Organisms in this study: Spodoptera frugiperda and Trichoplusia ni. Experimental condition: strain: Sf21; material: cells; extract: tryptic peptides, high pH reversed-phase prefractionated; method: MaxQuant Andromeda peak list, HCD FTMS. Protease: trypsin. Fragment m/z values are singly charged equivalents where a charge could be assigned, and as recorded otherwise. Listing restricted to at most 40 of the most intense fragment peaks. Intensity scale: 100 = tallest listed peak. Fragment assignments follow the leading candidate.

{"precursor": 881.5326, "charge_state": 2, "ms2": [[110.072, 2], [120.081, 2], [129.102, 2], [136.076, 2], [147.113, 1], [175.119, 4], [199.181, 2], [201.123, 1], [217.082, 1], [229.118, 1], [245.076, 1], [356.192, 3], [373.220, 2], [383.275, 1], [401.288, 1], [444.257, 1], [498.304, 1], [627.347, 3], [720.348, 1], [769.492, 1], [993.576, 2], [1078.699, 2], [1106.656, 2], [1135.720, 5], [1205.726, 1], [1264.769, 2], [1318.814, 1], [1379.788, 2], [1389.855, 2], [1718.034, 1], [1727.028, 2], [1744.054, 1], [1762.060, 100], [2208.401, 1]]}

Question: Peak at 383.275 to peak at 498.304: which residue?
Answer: Delta = 115.029; match: aspartate (D) (residue mass 115.027).

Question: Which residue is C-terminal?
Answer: Arginine, symbol R.

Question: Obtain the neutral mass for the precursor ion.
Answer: Evaluating 2 × (m/z − 1.00728) gives 1761.051 Da.

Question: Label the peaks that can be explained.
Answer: y1 +R = 175.119, y3 +PT = 373.220, y4 +A = 444.257, y7 +LVL = 769.492, y10 +PIV = 1078.699, y11 +G = 1135.720, y12 +E = 1264.769, y13 +D = 1379.788, b3 +LLR = 383.275, b4 +D = 498.304, b5 +E = 627.347, b9 = 993.576, b10 +L = 1106.656, b11 +V = 1205.726, b12 +L = 1318.814, b13 +A = 1389.855, y3-NH3 = 356.192, a2 = 199.181, parent = 1762.060

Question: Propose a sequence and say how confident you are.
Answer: {"LLRDEGPIVLVLAPTR": "confident, 99%"}

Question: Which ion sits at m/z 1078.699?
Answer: The peak at m/z 1078.699 belongs to y10, i.e. the last 10 residues (PIVLVLAPTR), charge 1+.